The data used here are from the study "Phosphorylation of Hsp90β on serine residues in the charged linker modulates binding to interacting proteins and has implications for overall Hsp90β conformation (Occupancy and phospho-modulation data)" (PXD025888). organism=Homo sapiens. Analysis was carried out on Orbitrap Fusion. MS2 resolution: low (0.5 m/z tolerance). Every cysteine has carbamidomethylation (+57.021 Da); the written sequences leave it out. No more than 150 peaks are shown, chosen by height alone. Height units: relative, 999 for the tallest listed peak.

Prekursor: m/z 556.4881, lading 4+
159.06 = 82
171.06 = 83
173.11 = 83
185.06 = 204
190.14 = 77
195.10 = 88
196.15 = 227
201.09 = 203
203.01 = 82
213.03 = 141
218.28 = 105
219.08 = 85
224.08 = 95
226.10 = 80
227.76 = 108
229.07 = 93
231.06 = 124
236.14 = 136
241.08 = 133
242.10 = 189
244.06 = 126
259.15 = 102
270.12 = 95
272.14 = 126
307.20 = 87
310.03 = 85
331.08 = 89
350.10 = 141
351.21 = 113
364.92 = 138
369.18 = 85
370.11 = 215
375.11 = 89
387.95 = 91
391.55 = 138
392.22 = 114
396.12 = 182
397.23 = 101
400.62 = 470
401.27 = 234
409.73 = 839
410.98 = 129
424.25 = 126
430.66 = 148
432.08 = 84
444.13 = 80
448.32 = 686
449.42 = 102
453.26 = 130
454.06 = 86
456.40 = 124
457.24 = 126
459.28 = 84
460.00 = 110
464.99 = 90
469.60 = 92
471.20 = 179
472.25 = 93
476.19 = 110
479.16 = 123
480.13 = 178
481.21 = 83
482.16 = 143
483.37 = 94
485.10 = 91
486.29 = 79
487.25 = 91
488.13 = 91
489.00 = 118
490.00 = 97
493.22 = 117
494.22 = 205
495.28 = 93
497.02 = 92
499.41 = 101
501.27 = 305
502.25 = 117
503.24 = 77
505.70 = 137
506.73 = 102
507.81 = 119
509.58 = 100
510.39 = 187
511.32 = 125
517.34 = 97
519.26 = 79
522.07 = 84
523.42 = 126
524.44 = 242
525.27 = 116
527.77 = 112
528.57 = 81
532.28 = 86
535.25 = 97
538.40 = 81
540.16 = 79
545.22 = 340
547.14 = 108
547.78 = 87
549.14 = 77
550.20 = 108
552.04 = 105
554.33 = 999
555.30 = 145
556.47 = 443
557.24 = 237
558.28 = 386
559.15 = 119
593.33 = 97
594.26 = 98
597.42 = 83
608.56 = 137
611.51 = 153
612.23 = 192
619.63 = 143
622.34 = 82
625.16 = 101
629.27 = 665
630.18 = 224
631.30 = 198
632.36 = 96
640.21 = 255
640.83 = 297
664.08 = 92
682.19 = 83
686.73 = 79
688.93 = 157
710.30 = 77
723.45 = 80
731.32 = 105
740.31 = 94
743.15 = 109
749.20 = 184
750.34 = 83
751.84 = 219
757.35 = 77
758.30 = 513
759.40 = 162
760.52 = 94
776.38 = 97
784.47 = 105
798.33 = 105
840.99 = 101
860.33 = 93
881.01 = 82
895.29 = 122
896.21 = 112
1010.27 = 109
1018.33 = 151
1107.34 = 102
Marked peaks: y1+ 185.06, y2+ 242.10, y3+ 370.11, y4+ 471.20, y6+ 629.27, y7+ 758.30, y8+ 895.29, y8++ 448.32, y10++ 554.33, y12++ 640.21, y13++ 688.93, b2+ 236.14, b4+ 494.22, b9++ 501.27, y2-H2O+ 224.08, y5-H2O+ 540.16, y7-H2O+ 740.31, y14-H3PO4++ 723.45, b4-H2O+ 476.19, b15-H3PO4++ 784.47, y6-NH3+ or y11++ 612.23, y6+ M+1 630.18, y7+ M+1 759.40
Rank 1: K[Label:13C(6)15N(2)]VEEEGS[Phospho]PGDPDHEASTQGR[Label:13C(6)15N(4)]
Confidence: secure
Mods: a heavy SILAC label on K1, phosphorylation on S7 and a heavy SILAC label on R20
Formula: C73[13C]12H134N21[15N]6O40P
Calculated monoisotopic mass: 2221.9244 Da
Precursor mass error: -0.5 ppm
Matched intensity: 27%
Bonds covered: 13 of 19
Species: Homo sapiens
Precursor neutral mass: 2221.923 Da
Residues the ladder does not order: K1-V2, E5-S7, P11-D12, A15-S16